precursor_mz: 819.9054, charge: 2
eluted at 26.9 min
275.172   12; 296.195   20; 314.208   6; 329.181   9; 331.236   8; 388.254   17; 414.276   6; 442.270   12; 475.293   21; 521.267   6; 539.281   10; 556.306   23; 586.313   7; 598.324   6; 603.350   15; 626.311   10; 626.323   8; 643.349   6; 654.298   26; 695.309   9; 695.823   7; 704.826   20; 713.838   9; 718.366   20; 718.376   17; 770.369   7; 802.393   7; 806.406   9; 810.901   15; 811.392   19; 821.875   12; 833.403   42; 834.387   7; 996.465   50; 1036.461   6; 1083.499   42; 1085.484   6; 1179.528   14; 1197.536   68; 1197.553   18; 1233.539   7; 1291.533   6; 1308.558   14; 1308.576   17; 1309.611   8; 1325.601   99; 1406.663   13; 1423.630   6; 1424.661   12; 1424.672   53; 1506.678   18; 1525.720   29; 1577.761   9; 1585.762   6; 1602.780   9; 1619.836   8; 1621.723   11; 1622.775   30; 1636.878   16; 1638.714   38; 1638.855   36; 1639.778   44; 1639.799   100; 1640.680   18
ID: ITVQNSYDDQSIQK
Posterior probability: 99%
Formula: C69H111N19O27 | Intensity explained: 52% | Termini: one end was not made by the enzyme | Residues the ladder does not order: Q13-K14
Assigned peaks:
275.172   12 <y(2)+>; 296.195   20 <b(3)-H2O+>; 314.208   6 <b(3)+>; 329.181   9 <internal-TVQ>; 331.236   8 <unknown>; 388.254   17 <y(3)+>; 414.276   6 <unknown>; 442.270   12 <b(4)+>; 475.293   21 <y(4)+>; 521.267   6 <unknown>; 539.281   10 <b(5)-NH3+>; 556.306   23 <b(5)+>; 586.313   7 <unknown>; 598.324   6 <unknown>; 603.350   15 <y(5)+>; 626.311   10 <b(6)-NH3+>; 626.323   8 <unknown>; 643.349   6 <b(6)+>; 654.298   26 <y(11)-H2O++>; 695.309   9 <unknown>; 695.823   7 <unknown>; 704.826   20 <unknown>; 713.838   9 <unknown>; 718.366   20 <unknown>; 718.376   17 <y(6)+>; 770.369   7 <unknown>; 802.393   7 <unknown>; 806.406   9 <b(7)+>; 810.901   15 <p-H2O++>; 811.392   19 <p-NH3++>; 821.875   12 <unknown>; 833.403   42 <y(7)+>; 834.387   7 <unknown>; 996.465   50 <y(8)+>; 1036.461   6 <b(9)+>; 1083.499   42 <y(9)+>; 1085.484   6 <unknown>; 1179.528   14 <y(10)-H2O+>; 1197.536   68 <y(10)+>; 1197.553   18 <unknown>; 1233.539   7 <b(11)-H2O+>; 1291.533   6 <unknown>; 1308.558   14 <unknown>; 1308.576   17 <y(11)-NH3+>; 1309.611   8 <unknown>; 1325.601   99 <y(11)+>; 1406.663   13 <y(12)-H2O+>; 1423.630   6 <unknown>; 1424.661   12 <y(12)+>; 1424.672   53 <unknown>; 1506.678   18 <unknown>; 1525.720   29 <y(13)+>; 1577.761   9 <unknown>; 1585.762   6 <unknown>; 1602.780   9 <unknown>; 1619.836   8 <unknown>; 1621.723   11 <unknown>; 1622.775   30 <unknown>; 1636.878   16 <unknown>; 1638.714   38 <unknown>; 1638.855   36 <unknown>; 1639.778   44 <unknown>; 1639.799   100 <unknown>; 1640.680   18 <unknown>

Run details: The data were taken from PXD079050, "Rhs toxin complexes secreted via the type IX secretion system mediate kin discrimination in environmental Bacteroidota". Sample from Chryseobacterium nematophagum. Experimental condition: material: culture supernatant (secreted proteins); time: overnight culture; extract: TCA precipitation. Proteolysis was carried out with trypsin. Instrument: timsTOF HT.